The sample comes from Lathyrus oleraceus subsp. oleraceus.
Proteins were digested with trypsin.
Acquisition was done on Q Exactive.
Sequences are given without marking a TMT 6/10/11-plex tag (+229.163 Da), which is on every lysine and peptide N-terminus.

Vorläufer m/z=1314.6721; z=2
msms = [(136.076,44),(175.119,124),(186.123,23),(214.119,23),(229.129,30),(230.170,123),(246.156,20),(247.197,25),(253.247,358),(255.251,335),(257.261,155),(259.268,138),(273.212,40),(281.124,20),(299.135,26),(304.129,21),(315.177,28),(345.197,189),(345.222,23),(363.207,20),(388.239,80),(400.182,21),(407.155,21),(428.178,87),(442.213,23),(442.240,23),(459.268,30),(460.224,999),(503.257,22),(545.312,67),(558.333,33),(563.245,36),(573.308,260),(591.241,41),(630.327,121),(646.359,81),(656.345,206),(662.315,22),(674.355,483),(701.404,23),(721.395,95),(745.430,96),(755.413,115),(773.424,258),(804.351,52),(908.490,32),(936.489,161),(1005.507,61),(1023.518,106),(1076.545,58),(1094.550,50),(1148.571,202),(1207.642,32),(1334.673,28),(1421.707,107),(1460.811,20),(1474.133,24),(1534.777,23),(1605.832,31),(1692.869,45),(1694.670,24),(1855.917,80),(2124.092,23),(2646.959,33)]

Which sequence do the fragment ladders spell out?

The uncharged mass of the precursor at m/z 1314.6721 (2+) is 2627.330 Da.

Beginning at water plus a proton (19.018), read the y ions from the C-terminus:
y1 175.119: +156.101 = R
y2 246.156: +71.037 = A
y3 345.222: +99.066 = V
y4 459.268: +114.046 = N
y5 558.333: +99.065 = V
y6 721.395: +163.062 = Y
y? 1148.571: +427.176 = residues not identified by this step
y? 1334.673: +186.102 = a gap that could be S + V
y? 1421.707: +87.034 = S
y? 1534.777: +113.070 = L/I
y? 1605.832: +71.055 = A
y? 1692.869: +87.037 = S
y? 1855.917: +163.048 = Y
Difference between MH+ and the last y ion: 772.42 = residues not identified by this step

The b ions, taken from the N-terminus, build up from a proton (1.007):
b1 345.197: +344.190 = D with the terminal +229.16
b2 460.224: +115.027 = D
b3 573.308: +113.084 = L/I
b4 674.355: +101.047 = T
b5 773.424: +99.069 = V
b6 936.489: +163.065 = Y
b7 1023.518: +87.029 = S
b8 1094.550: +71.032 = A
b9 1207.642: +113.092 = L/I

Combined: DDLTVYSALS<186.102><427.176>YVNVAR. These steps give only the mass of each gap. Read L as L or I.

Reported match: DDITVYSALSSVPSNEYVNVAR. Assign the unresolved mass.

186.102: SV, 186.100 by calculation
427.176: PSNE, 427.170 by calculation
The whole peptide comes to 2627.328 Da, against 2627.330 measured.

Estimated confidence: very high, 99%
Fragment assignments: Imm-Y 136.076 | y1 175.119 | VN-CO internal 186.123 | VN internal 214.119 | y2-NH3 229.129 | whole tag 230.170 | y2 246.156 | PSN-H2O internal 281.124 | PSN internal 299.135 | b1 345.197 | y3 345.222 | NEY internal 407.155 | PSNE internal 428.178 | b2-H2O 442.213 | y4-NH3 442.240 | y4 459.268 | b2 460.224 | a3 545.312 | y5 558.333 | b3 573.308 | PSNEY internal 591.241 | a4 646.359 | b4-H2O 656.345 | b4 674.355 | y6 721.395 | a5 745.430 | b5-H2O 755.413 | b5 773.424 | a6 908.490 | b6 936.489 | b7-H2O 1005.507 | b7 1023.518 | b8-H2O 1076.545 | b8 1094.550 | y10 1148.571 | b9 1207.642 | y12 1334.673 | y13 1421.707 | y14 1534.777 | y15 1605.832 | y16 1692.869 | y17 1855.917